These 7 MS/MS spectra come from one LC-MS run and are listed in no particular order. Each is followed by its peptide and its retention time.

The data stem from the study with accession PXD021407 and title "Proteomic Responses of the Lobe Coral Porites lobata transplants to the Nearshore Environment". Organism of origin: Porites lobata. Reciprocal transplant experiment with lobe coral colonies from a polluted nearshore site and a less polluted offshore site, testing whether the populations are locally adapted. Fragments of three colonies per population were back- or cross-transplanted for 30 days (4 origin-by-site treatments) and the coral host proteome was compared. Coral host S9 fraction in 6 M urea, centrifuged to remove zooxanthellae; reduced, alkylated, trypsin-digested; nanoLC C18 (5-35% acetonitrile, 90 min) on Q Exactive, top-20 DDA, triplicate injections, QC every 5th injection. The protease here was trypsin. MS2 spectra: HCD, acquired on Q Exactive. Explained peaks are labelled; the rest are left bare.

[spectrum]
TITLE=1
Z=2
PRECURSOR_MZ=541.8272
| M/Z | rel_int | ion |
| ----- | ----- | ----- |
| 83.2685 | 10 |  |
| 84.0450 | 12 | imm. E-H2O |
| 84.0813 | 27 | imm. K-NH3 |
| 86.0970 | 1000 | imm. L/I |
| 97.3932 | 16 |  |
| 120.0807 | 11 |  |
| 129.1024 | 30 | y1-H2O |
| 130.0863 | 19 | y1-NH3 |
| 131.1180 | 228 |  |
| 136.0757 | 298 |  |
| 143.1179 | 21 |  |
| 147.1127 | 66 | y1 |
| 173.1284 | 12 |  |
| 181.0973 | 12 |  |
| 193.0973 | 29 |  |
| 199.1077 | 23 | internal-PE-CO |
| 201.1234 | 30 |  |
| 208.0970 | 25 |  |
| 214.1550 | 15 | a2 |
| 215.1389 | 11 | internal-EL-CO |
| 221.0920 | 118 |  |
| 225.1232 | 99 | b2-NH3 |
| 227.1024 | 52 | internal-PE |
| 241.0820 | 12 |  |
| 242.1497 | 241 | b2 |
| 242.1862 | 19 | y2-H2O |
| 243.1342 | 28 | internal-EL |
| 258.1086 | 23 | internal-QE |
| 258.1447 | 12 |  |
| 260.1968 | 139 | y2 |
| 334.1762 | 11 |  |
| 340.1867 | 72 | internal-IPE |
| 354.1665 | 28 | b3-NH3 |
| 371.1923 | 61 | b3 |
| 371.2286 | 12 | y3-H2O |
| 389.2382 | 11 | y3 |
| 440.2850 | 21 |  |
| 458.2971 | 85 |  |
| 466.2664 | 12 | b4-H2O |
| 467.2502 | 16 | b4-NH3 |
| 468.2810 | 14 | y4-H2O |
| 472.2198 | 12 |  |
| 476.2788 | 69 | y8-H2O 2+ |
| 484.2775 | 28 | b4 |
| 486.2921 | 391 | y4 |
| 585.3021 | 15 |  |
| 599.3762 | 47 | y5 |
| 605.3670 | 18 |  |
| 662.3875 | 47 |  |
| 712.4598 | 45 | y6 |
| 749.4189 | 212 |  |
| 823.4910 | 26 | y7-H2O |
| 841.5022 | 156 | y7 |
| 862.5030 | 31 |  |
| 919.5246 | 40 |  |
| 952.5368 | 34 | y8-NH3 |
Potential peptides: {"LQELIPELK": "almost certain, 99%"}
Likely co-fragmented peptide: YGISGFPTIK (2+), giving b2 221.0920, b3 334.1762, y4 458.2971, y5 605.3670, y6 662.3875, y7 749.4189, y8 862.5030, y9 919.5246
Eluted at 61.3 min

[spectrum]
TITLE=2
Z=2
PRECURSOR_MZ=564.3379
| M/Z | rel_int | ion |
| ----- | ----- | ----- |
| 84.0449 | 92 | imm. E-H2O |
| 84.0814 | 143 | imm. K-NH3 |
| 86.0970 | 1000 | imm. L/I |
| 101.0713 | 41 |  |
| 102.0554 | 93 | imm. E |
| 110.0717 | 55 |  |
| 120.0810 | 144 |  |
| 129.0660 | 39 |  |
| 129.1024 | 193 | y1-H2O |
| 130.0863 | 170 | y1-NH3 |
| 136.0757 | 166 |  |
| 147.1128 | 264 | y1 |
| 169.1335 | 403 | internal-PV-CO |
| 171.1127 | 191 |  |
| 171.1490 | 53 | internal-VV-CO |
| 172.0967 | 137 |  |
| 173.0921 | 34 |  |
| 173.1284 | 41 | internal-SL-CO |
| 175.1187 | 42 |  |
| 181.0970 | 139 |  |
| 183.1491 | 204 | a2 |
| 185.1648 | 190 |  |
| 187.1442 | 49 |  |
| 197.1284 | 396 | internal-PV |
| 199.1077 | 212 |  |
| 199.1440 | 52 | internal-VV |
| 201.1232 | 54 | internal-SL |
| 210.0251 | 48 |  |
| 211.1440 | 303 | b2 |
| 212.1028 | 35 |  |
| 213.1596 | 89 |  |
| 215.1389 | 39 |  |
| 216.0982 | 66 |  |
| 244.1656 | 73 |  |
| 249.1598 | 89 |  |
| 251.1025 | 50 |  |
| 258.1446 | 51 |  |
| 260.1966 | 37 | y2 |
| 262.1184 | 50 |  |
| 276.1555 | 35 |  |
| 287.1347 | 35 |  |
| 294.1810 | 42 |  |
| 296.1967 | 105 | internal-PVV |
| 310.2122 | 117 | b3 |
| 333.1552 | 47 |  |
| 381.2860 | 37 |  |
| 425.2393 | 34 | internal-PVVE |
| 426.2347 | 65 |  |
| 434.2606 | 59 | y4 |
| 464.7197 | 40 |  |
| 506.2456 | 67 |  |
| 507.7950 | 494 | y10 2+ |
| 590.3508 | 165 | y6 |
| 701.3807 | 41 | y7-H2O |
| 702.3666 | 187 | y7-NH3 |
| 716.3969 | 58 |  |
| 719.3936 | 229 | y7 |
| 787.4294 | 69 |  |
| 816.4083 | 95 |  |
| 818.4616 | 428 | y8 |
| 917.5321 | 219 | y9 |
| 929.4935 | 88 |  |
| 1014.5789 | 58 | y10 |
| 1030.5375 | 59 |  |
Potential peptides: {"LPVVEGVSSLK": "almost certain, 99%"}
Eluted at 53.0 min

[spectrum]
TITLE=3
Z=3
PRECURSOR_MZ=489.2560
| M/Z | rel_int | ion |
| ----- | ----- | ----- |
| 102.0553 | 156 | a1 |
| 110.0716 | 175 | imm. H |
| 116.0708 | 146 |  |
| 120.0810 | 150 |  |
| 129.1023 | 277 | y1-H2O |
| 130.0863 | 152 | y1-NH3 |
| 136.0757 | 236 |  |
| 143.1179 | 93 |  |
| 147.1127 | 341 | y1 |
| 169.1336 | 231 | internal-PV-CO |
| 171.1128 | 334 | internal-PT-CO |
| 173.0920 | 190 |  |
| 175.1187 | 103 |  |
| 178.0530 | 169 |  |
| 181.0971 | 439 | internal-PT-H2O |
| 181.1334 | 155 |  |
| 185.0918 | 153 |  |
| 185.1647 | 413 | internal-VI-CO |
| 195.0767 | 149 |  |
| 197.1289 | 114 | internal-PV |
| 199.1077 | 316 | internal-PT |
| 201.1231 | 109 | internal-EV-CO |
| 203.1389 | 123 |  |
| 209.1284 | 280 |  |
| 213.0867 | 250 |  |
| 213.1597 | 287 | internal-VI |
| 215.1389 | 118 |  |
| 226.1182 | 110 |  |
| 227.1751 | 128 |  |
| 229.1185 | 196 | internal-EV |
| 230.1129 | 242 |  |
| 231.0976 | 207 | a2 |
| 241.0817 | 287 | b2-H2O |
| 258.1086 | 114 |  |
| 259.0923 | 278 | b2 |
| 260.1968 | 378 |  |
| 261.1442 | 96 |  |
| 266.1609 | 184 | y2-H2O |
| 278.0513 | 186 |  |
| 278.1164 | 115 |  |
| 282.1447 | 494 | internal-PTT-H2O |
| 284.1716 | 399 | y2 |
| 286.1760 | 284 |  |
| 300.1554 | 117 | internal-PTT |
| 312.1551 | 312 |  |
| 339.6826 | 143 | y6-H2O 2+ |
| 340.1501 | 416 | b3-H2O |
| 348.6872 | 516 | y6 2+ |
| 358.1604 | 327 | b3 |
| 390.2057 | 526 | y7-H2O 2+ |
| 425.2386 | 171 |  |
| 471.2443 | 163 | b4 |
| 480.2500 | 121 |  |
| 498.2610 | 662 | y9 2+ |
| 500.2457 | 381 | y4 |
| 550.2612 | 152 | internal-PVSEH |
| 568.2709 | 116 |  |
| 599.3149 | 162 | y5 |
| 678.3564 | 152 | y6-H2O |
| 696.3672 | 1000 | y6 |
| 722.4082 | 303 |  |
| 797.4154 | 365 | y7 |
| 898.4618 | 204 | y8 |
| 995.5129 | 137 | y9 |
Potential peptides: {"EEVIPTTPVSEHK": "almost certain, 99%"}
Eluted at 37.9 min

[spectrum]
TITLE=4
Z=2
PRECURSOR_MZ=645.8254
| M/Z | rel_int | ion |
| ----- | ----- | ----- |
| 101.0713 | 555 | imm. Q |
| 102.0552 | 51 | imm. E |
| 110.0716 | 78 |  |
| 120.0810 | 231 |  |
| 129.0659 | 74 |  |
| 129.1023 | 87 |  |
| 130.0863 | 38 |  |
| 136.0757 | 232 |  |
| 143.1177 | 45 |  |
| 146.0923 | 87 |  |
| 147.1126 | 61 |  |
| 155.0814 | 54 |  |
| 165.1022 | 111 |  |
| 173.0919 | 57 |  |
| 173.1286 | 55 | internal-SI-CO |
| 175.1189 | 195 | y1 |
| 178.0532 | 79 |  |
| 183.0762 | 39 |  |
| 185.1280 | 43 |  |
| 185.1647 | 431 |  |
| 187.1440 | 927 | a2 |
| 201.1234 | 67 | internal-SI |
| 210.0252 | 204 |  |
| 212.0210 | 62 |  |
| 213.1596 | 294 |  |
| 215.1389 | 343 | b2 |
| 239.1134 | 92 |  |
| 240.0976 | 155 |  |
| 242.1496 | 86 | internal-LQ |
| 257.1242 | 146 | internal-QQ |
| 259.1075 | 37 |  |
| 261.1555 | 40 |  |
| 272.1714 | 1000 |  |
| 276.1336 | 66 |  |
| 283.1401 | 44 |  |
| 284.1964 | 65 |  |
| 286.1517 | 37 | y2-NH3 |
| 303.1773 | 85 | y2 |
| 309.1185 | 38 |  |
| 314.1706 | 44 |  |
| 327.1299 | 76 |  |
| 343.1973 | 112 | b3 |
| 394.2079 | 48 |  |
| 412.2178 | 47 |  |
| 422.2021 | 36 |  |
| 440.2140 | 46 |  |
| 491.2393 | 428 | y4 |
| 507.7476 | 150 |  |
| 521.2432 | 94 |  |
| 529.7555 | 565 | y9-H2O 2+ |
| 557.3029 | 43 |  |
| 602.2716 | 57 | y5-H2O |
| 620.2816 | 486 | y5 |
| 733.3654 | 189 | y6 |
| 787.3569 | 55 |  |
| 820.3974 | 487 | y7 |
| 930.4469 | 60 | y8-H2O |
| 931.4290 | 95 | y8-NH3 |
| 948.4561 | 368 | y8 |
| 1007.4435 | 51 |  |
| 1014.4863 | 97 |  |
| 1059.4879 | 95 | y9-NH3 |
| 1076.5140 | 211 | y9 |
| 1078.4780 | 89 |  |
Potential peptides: {"TLQQSIEGMQR": "almost certain, 99%"}
Eluted at 47.6 min

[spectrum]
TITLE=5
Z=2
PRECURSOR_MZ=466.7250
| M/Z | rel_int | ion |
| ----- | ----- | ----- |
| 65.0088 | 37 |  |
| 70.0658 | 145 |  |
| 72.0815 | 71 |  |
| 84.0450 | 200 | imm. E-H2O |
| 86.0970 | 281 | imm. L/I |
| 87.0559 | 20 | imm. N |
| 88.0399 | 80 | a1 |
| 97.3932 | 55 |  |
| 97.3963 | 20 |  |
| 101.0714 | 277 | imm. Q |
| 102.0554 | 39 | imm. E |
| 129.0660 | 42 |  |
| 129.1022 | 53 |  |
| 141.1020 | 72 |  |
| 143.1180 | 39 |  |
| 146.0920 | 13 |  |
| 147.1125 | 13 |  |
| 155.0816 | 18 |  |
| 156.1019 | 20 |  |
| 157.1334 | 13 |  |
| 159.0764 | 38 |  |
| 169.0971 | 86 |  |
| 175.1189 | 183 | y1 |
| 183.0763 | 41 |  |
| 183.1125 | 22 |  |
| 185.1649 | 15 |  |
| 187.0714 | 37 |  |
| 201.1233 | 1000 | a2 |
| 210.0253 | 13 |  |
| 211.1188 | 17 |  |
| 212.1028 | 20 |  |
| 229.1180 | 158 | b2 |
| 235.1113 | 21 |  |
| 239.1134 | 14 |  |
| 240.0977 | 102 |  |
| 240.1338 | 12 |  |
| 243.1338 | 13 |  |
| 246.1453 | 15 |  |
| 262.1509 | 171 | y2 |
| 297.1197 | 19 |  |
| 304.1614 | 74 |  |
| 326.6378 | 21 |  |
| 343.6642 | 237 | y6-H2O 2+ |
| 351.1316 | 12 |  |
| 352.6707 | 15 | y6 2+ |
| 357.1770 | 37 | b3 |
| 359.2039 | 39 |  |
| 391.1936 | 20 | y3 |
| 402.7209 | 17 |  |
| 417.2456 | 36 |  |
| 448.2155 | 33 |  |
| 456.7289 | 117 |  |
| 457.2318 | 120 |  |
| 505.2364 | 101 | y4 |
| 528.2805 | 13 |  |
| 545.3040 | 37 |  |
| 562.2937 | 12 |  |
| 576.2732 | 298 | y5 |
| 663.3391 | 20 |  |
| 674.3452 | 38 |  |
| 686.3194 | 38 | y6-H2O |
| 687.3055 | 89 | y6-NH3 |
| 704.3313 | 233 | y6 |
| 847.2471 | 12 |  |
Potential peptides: {"DIQANESR": "almost certain, 99%"}
Eluted at 17.6 min

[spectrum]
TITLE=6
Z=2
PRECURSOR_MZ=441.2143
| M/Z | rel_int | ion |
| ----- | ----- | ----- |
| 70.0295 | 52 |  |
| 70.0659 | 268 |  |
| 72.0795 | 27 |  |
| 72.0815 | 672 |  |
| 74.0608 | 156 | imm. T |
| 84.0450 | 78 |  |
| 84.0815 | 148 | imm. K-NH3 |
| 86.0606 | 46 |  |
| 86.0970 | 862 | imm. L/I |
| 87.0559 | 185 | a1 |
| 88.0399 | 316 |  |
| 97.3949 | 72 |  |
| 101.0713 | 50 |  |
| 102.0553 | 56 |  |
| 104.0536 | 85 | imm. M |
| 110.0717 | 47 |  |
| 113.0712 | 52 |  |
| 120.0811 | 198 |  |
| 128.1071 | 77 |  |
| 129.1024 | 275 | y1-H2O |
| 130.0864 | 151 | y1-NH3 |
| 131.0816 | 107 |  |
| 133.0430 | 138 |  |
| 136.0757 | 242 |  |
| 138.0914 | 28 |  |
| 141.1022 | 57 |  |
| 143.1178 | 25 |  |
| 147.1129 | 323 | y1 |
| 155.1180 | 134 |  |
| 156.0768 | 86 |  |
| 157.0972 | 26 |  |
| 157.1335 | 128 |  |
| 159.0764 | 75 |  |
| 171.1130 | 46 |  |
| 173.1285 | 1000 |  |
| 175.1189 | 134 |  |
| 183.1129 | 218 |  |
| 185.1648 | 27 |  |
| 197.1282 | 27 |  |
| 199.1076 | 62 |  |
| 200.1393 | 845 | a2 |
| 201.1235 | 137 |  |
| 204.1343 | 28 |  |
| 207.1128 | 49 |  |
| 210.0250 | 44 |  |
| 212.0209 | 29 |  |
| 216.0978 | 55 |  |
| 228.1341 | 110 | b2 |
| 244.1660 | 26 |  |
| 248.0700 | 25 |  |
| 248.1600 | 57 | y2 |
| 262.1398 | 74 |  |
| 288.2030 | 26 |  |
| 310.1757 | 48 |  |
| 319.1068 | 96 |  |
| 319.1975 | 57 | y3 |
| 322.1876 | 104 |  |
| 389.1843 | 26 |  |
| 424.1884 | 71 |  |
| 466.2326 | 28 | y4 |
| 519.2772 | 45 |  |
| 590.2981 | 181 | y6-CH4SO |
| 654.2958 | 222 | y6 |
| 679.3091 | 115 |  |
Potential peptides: {"NLGMM(ox)ATK": "highly likely, 90%", "NLGM(ox)MATK": "less likely, 5%"}
Same sequence; the site is what is uncertain.
Eluted at 25.3 min

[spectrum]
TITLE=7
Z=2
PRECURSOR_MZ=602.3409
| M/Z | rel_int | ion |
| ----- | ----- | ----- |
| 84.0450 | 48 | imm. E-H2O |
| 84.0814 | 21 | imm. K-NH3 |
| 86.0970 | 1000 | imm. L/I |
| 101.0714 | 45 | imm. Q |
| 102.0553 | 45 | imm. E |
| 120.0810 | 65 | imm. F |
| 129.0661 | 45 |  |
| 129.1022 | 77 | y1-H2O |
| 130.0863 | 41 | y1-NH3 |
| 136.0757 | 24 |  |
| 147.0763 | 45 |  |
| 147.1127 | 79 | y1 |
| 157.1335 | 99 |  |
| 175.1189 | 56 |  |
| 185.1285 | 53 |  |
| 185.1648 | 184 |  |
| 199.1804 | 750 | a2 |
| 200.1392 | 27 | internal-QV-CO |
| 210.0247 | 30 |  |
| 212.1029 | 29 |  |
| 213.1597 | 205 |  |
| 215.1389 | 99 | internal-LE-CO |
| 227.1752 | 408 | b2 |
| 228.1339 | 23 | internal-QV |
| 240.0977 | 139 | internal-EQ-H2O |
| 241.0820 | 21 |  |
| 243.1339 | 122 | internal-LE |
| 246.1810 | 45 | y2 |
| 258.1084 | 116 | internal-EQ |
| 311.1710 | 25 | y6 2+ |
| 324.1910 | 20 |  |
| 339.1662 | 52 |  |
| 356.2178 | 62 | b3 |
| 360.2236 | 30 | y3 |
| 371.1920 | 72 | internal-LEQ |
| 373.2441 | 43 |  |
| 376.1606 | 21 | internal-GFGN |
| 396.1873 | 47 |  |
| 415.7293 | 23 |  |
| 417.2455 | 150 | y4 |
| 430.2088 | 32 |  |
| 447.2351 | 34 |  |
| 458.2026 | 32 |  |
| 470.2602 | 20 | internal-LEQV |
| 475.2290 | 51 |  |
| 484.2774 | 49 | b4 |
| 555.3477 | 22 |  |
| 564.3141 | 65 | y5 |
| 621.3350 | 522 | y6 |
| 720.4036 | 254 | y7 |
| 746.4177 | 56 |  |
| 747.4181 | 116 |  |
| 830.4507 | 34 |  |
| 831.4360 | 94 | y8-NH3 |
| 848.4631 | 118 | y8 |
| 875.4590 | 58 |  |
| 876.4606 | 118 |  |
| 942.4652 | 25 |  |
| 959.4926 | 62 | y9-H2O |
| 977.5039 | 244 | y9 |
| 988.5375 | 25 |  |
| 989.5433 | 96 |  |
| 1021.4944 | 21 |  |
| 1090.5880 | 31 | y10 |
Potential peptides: {"LLEQVGFGNVK": "almost certain, 99%"}
Eluted at 54.7 min